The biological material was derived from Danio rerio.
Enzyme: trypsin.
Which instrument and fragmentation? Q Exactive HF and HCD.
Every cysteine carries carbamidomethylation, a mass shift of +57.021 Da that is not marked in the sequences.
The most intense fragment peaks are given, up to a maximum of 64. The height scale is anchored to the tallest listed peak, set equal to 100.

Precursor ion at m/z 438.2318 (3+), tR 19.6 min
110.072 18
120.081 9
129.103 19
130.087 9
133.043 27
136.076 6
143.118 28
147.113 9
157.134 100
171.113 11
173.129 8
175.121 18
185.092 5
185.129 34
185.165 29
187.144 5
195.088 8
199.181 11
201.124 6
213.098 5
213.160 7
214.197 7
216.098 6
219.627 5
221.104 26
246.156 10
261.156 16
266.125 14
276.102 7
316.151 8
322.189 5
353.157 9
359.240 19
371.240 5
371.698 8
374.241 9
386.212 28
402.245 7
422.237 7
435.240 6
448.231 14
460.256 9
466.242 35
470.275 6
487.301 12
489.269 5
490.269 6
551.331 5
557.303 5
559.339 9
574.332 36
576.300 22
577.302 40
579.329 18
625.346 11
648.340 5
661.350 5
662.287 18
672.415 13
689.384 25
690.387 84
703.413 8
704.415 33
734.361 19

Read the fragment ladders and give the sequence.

The precursor sits at m/z 438.2318 with charge 3+, so the neutral mass is 1311.674 Da.

y series | from C-terminus | start H2O + H+ (19.018):
y1 175.121: +156.103 = R
y2 246.156: +71.035 = A
y3 359.240: +113.084 = L/I
y4 487.301: +128.061 = Q
y5 574.332: +87.031 = S
y6 734.361: +160.029 = C(+57.02)
Spacing between the final y ion and MH+: 578.32 = residues left unassigned

Beginning at a proton (1.007), read the b ions from the N-terminus:
b2 266.125: +265.118 = a gap, perhaps H + Q
b3 353.157: +87.032 = S
b4 466.242: +113.085 = L/I
b5 579.329: +113.087 = L/I

Combined: [gap 265.118]SLLCSQLAR. These steps give only the mass of each gap. I and L are not distinguished.

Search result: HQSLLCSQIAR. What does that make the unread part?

265.118 Da is HQ, whose residues add up to 265.117.
Total: 1311.672 Da calculated, 1311.674 Da from the precursor.

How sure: confident
Marked peaks: 574.332 y5 | 466.242 b4 | 133.043 imm. C(cam) | 734.361 y6 | 359.240 y3 | 175.121 y1 | 110.072 imm. H | 579.329 b5 | 448.231 b4-H2O | 266.125 b2 | 487.301 y4 | 246.156 y2 | 353.157 b3 | 470.275 y4-NH3 | 551.331 a5 | 557.303 y5-NH3